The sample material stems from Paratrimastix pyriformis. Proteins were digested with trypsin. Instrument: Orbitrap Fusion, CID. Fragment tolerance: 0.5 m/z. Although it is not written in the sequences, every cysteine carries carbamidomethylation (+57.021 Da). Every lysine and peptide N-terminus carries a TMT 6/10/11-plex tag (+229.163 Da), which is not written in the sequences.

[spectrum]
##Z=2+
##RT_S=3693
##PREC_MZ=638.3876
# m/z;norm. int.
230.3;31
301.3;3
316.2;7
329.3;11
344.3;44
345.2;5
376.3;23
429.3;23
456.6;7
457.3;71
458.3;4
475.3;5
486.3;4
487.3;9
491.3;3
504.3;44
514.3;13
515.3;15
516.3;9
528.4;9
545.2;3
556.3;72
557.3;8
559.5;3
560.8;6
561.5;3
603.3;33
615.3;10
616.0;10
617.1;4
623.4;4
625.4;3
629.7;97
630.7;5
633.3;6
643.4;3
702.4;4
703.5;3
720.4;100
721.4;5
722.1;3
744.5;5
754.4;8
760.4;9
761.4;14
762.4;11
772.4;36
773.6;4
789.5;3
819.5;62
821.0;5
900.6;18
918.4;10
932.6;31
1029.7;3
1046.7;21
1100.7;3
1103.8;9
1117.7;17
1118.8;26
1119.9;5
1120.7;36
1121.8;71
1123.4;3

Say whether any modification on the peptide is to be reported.
No modifications to list.

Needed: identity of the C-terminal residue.
The residue is lysine (K).

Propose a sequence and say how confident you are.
{"NLVSEQK": 0.99}

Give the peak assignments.
mz,ion
316.2,a1
344.3,b1
376.3,y1
429.3,a2
457.3,b2
458.3,b2 isotope
486.3,y2-18
487.3,y2-17
504.3,y2
528.4,a3
556.3,b3
557.3,b3 isotope
615.3,y3-18
625.4,b4-18
629.7,prec-18^2
633.3,y3
643.4,b4
702.4,y4-18
720.4,y4
721.4,y4 isotope
744.5,a5
754.4,b5-18
772.4,b5
773.6,b5 isotope
819.5,y5
900.6,b6
932.6,y6

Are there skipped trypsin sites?
Count: 0.

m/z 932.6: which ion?
The ion observed at m/z 932.6 is y6. It represents the last 6 residues (LVSEQK), charge 1+.